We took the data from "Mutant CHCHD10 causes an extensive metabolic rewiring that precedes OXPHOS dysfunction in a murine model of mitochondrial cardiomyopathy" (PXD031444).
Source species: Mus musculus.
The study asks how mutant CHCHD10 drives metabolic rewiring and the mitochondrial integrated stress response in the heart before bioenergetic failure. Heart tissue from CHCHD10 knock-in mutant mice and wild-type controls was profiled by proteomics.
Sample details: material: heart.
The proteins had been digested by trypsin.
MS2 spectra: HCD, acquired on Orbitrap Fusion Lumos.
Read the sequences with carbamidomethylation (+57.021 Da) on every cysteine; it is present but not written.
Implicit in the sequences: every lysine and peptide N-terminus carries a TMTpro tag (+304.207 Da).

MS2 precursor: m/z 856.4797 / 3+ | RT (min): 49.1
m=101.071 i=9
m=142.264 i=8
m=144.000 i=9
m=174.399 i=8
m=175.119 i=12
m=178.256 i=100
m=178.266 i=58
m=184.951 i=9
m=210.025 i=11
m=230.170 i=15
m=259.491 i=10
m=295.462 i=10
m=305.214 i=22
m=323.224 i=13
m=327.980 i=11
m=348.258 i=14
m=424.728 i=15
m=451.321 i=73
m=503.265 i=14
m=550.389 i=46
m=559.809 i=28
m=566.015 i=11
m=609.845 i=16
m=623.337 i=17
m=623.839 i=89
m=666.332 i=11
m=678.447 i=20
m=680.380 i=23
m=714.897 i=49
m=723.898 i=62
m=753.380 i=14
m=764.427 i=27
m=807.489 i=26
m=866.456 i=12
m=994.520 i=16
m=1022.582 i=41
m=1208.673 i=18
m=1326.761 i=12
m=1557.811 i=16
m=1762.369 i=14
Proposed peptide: QRDETALQLSVSQEQVK (very strong, 99%)
Formula: C97[13C]14H189N27[15N]4O37 | Theoretical neutral mass: 2566.4212 Da | Error: -1.5 ppm | Share of listed intensity explained: 55% | Bond coverage: 10 of 16 | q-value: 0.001
Peak annotations: immonium Q at 101.071 | cleaved tag at 305.214 | y1 at 451.321 | b6^2 at 503.265 | y2 at 550.389 | b7^2 at 559.809 | b8^2 at 623.839 | y3 at 678.447 | b9^2 at 680.380 | b10-18^2 at 714.897 | b10^2 at 723.898 | b11-18^2 at 764.427 | y4 at 807.489 | y6 at 1022.582 | y8 at 1208.673